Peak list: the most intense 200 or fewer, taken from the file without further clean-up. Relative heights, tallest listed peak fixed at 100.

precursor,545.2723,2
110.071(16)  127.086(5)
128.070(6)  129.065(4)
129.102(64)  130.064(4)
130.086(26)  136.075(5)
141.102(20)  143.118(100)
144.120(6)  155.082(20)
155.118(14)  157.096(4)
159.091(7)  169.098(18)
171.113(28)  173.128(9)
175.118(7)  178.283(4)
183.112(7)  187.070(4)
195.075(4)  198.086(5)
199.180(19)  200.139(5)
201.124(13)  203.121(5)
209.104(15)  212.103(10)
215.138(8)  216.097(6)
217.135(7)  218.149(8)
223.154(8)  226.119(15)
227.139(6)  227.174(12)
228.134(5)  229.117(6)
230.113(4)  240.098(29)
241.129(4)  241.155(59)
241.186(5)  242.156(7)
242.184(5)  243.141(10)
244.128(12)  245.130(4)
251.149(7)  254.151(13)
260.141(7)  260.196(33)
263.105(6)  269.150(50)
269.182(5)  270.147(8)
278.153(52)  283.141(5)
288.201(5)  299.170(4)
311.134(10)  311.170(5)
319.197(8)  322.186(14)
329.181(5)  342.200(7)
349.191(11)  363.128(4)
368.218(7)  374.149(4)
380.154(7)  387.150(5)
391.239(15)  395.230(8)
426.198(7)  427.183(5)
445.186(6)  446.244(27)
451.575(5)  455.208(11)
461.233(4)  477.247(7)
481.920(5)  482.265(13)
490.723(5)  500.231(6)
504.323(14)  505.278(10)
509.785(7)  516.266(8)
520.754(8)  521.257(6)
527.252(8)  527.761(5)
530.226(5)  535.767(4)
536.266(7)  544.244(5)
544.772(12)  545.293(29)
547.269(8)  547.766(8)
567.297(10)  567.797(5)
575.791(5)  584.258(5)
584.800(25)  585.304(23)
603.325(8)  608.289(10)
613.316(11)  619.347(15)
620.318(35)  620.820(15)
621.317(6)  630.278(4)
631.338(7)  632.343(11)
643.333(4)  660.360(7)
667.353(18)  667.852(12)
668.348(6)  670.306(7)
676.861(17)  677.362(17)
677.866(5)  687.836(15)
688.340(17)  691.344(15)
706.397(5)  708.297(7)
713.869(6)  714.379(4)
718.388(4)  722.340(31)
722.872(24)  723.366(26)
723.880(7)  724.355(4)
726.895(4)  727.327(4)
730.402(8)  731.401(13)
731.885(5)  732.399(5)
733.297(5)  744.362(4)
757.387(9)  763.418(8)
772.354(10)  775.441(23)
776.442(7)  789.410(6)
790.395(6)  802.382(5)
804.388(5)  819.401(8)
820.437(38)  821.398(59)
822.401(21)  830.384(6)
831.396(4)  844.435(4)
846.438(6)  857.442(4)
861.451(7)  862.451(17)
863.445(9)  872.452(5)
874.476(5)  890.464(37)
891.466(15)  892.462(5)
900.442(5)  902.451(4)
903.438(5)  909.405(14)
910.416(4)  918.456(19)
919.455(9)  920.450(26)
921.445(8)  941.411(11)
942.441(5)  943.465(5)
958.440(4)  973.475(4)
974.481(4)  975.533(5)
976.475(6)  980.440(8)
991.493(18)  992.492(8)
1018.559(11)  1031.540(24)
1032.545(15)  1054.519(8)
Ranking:
1. [Delta:H(2)C(2)]-LEVNMQAMK, probability 85%
2. another sequence or form, probability 15%
Modifications: an acetaldehyde adduct on the N-terminus
Monoisotopic mass: 1088.5358 Da
Backbone bonds with an ion: 6 of 8
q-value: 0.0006
Measured neutral mass: 1088.530 Da
Peak assignments:
- y2 +MK, 278.15
- y3 +A, 349.19
- y4 +Q, 477.25
- y5 +M, 608.29
- y7 +VN, 821.40
- b2 +[Delta:H(2)C(2)]-LE, 269.15
- b3 +V, 368.22
- b4 +N, 482.27
- y1-H2O, 129.10
- y1-NH3, 130.09
- y2-H2O, 260.14
- a2, 241.16
- precursor-H2O 2+, 536.27
- a2 isotope, 242.16
- y7 isotope, 822.40

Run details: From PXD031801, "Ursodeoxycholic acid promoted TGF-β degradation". Species sampled: Mus musculus. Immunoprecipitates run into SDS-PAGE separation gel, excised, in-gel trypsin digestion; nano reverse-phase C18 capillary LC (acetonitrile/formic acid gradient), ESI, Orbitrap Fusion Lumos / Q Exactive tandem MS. Protein digestion was performed with trypsin. Peptides were fragmented with HCD and the spectra were recorded on Orbitrap Fusion Lumos.